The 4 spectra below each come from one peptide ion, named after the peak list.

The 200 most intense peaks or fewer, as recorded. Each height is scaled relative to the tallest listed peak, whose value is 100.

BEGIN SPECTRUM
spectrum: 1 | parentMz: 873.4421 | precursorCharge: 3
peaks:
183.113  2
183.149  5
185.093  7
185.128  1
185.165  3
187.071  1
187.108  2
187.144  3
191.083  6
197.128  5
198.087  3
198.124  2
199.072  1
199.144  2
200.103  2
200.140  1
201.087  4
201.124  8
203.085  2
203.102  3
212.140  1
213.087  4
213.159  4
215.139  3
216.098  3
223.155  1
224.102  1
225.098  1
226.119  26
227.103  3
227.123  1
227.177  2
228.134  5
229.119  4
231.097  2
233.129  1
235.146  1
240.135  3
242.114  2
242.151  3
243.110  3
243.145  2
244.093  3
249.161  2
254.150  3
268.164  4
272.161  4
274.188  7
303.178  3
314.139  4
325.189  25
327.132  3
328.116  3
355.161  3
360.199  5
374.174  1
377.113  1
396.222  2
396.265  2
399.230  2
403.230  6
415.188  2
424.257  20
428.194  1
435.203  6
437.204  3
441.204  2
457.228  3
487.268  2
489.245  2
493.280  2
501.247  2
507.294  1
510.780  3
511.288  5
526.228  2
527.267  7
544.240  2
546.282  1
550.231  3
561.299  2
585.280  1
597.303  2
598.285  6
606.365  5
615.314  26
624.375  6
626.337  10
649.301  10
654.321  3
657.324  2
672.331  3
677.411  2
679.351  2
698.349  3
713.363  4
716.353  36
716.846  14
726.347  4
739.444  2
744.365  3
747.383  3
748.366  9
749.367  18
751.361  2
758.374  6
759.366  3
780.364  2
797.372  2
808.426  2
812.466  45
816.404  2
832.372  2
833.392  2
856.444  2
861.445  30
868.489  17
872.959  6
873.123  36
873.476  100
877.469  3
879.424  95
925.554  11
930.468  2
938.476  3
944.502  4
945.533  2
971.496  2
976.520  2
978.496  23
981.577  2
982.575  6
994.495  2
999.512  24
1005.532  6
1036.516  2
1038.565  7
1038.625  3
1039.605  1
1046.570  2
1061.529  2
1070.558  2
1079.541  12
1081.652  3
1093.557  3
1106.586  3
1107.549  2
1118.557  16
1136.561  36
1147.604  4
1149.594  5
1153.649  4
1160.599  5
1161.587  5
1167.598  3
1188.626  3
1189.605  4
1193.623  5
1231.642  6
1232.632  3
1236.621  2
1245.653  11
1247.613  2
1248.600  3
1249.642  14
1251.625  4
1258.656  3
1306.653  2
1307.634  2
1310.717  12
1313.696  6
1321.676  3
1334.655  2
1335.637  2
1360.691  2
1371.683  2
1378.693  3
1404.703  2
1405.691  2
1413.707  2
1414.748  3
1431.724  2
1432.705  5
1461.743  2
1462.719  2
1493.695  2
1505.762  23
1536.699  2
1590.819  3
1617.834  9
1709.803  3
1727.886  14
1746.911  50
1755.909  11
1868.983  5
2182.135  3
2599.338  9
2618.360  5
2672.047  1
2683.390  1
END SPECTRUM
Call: AMPQVVSIAQNTELGTVYTPDEVR, 99%
Mods: none
Precursor mass error: -0.5 ppm
Backbone bonds with an ion: 15 of 23
Source protein: Low specificity L-threonine aldolase (ltaE, A0ABY3ZD39)
Protein positions: 145-168
Peak annotations: y2+ (274.188); y3+ (403.230); y5+ (615.314); y6+ (716.353); y7+ (879.424); y8+ (978.496); y9+ (1079.541); y10+ (1136.561); y11+ (1249.642); y12+ (1378.693); b2+ (203.085); b4+ (428.194); b5+ (527.267); b6+ (626.337); b7+ (713.363); y5-H2O+ (597.303); y5-NH3+ (598.285); y6-H2O+ (698.349); y9-H2O+ (1061.529); y10-H2O+ (1118.557); y11-H2O+ (1231.642); y12-H2O+ (1360.691); y13-H2O+ (1461.743); y13-NH3+ (1462.719); SIA-H2O internal (254.150); SIA internal (272.161); PQV internal (325.189); PQVV internal (424.257); PQVVS internal (511.288); PQVVSI internal (624.375)

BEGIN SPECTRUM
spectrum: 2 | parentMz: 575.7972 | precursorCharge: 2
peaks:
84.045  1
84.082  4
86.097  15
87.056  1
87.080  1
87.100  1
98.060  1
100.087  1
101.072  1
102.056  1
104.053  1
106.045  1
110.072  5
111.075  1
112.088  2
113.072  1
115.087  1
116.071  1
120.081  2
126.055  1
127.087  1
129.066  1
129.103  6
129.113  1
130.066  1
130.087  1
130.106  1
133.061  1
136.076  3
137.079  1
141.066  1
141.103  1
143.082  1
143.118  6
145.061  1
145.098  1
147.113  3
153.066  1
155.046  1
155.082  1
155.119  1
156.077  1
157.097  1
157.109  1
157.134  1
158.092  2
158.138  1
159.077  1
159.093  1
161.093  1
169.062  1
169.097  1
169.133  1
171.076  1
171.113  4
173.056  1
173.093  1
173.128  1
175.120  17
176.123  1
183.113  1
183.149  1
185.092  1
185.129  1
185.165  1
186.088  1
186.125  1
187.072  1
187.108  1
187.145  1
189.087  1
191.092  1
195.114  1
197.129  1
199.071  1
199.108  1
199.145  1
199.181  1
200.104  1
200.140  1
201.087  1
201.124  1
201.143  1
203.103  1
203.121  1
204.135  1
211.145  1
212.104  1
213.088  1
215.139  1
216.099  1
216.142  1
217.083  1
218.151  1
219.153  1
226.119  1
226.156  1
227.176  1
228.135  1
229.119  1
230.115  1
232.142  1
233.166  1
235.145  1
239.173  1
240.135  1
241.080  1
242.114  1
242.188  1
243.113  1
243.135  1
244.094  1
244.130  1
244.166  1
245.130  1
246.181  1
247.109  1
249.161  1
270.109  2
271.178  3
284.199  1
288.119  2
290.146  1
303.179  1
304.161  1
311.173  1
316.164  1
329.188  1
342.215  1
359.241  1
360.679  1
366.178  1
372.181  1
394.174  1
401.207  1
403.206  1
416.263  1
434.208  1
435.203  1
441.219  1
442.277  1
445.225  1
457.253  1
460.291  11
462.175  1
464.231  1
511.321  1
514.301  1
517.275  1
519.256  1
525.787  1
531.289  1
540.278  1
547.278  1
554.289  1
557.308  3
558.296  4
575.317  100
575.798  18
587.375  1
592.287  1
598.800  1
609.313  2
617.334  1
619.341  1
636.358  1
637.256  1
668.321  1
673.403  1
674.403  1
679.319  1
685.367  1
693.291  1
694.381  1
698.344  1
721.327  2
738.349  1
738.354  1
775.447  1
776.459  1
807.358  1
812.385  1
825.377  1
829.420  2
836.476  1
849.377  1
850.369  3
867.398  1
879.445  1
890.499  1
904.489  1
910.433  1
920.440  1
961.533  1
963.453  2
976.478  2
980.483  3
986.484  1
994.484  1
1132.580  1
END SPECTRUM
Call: GIIEEYRDR, 99%
Mods: none
Precursor mass error: +1.7 ppm
Backbone bonds with an ion: 6 of 8
Source protein: Threonine synthase (thrC2, A0ABY3YYI6)
Protein positions: 13-21
Peak annotations: y1+ (175.120); y2+ (290.146); y4+ (609.313); y5+ (738.354); y6+ (867.398); y7+ (980.483); b2+ (171.113); b3+ (284.199); b8+ (976.478); y1-H2O+ (157.109); y1-NH3+ (158.092); y4-NH3+ (592.287); y5-NH3+ (721.327); y5-H2O++ (360.679); y6-NH3+ (850.369); y7-NH3+ (963.453); a2+ (143.118); precursor++ (575.798); IEE internal (372.181); YRD internal (435.203); imm(E-H2O) (84.045); imm(L/I) (86.097); imm(E) (102.056); imm(R-NH3) (112.088); imm(R) (129.113); imm(Y) (136.076); imm(L/I) iso1 (87.100); imm(Y) iso1 (137.079); y1+ iso1 (176.123)

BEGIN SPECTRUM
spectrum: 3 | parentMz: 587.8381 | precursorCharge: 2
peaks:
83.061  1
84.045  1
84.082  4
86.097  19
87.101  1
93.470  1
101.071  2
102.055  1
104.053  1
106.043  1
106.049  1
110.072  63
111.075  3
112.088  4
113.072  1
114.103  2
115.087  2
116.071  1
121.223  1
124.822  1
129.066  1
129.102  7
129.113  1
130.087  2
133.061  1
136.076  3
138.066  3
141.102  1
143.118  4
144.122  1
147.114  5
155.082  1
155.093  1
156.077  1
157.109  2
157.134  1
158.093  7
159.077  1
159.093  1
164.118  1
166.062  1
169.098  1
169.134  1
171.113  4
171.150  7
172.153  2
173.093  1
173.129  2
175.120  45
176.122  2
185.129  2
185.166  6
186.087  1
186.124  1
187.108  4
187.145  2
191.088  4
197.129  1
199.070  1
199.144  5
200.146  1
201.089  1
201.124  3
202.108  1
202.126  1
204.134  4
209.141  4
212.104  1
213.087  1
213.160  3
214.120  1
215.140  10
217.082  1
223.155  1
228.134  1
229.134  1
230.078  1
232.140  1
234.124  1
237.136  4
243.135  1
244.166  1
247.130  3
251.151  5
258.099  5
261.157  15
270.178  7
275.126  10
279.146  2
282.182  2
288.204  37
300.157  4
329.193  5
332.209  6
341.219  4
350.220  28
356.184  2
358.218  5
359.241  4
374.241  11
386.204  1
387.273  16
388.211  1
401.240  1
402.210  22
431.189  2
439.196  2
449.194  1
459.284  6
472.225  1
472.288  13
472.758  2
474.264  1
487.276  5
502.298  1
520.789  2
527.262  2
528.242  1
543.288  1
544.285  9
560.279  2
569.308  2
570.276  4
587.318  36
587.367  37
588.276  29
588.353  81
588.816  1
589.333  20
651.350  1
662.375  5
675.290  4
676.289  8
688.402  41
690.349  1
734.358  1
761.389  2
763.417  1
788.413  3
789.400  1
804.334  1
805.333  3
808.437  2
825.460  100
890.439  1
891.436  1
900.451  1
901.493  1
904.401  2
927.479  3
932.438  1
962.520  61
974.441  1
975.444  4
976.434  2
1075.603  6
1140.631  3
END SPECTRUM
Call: VLHHVSDLVR, 99%
Mods: none
Precursor mass error: -0.2 ppm
Backbone bonds with an ion: 8 of 9
Source protein: D-lactate dehydrogenase (cytochrome) (SRIMR7_04535, A0ABY3YUR1)
Protein positions: 49-58
Peak annotations: y1+ (175.120); y3+ (387.273); y4+ (502.298); y6+ (688.402); y7+ (825.460); y8+ (962.520); y9+ (1075.603); b2+ (213.160); b3+ (350.220); b4+ (487.276); b7+ (788.413); b8+ (901.493); y1-H2O+ (157.109); y1-NH3+ (158.093); y7-NH3+ (808.437); y8-H2O++ (472.758); b3-H2O+ (332.209); a2+ (185.166); a4+ (459.284); VS-H2O internal (169.098); VS internal (187.108); HV-CO internal (209.141); LH-CO internal (223.155); HV internal (237.136); HH-CO internal (247.130); LH internal (251.151); HH internal (275.126); LHH internal (388.211); HVSD internal (439.196); imm(L/I) (86.097); imm(H) (110.072); imm(R-NH3) (112.088); imm(R) (129.113); imm(L/I) iso1 (87.101); imm(H) iso1 (111.075); y1+ iso1 (176.122)

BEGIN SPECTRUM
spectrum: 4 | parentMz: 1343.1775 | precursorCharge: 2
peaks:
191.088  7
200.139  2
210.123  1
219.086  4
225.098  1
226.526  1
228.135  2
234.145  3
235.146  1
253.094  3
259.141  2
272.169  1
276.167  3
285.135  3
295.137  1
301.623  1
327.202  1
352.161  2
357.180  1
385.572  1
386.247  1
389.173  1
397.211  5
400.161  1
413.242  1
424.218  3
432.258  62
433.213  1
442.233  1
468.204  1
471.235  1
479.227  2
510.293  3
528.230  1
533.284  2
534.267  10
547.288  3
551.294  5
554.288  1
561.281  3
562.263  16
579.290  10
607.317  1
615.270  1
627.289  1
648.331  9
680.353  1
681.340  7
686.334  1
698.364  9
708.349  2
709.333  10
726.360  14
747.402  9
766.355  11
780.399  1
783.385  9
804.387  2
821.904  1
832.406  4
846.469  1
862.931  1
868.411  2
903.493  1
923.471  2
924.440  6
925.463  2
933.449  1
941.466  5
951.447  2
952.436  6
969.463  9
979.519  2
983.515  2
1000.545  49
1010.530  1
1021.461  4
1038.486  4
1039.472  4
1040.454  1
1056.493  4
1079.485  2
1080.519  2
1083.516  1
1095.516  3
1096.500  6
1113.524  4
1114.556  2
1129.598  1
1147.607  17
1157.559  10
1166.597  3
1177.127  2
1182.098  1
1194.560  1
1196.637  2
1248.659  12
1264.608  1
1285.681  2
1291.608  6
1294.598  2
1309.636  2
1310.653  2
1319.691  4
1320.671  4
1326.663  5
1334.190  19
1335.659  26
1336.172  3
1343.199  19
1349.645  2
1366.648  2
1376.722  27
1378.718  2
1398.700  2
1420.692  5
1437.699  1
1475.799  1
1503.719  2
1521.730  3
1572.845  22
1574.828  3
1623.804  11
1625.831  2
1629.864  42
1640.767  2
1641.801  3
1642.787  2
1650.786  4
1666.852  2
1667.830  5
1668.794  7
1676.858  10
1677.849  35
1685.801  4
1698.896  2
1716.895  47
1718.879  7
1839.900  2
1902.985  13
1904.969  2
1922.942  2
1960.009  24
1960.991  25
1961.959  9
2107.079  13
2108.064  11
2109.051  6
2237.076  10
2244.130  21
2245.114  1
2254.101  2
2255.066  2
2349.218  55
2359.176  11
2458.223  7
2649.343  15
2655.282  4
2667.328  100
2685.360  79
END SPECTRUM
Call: QVVDHFGWSGPVGATFPGVVTDGVTR, 99%
Mods: none
Precursor mass error: +2.1 ppm
Backbone bonds with an ion: 22 of 25
Source protein: Polyphosphate glucokinase (ppgK, A0ABY3YZ11)
Protein positions: 49-74
Peak annotations: y2+ (276.167); y4+ (432.258); y5+ (547.288); y6+ (648.331); y7+ (747.402); y8+ (846.469); y9+ (903.493); y10+ (1000.545); y11+ (1147.607); y12+ (1248.659); y13+ (1319.691); y14+ (1376.722); y15+ (1475.799); y16+ (1572.845); y17+ (1629.864); y18+ (1716.895); y19+ (1902.985); y20+ (1960.009); y21+ (2107.079); y22+ (2244.130); y23+ (2359.176); y24+ (2458.223); b2+ (228.135); b3+ (327.202); b4+ (442.233); b5+ (579.290); b6+ (726.360); b7+ (783.385); b8+ (969.463); b9+ (1056.493); b10+ (1113.524); b12+ (1309.636); b13+ (1366.648); b14+ (1437.699); b16+ (1685.801); b18+ (1839.900); b22+ (2254.101); y2-NH3+ (259.141); y10-NH3+ (983.515); y11-H2O+ (1129.598); y14-NH3++ (680.353); y18-H2O+ (1698.896); b2-H2O+ (210.123); b4-H2O+ (424.218); b5-H2O+ (561.281); b5-NH3+ (562.263); b6-H2O+ (708.349); b6-NH3+ (709.333); b7-NH3+ (766.355); b8-H2O+ (951.447); b8-NH3+ (952.436); b9-H2O+ (1038.486); b9-NH3+ (1039.472); b10-H2O+ (1095.516); b10-NH3+ (1096.500); b13-NH3+ (1349.645); b15-NH3+ (1521.730); b16-NH3+ (1668.794); b22-NH3+ (2237.076); a2+ (200.139); a5+ (551.294); a6+ (698.364); a8+ (941.466); precursor-H2O++ (1334.190); precursor+ (2685.360); DH-CO internal (225.098); DH internal (253.094); HF internal (285.135); VDH internal (352.161); DHF internal (400.161)

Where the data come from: Sample: Streptomyces rimosus subsp. rimosus. Cleaved with trypsin. Acquisition was done on Q Exactive HF. Where isotope peaks gave a fragment's charge, it was converted to its singly charged m/z.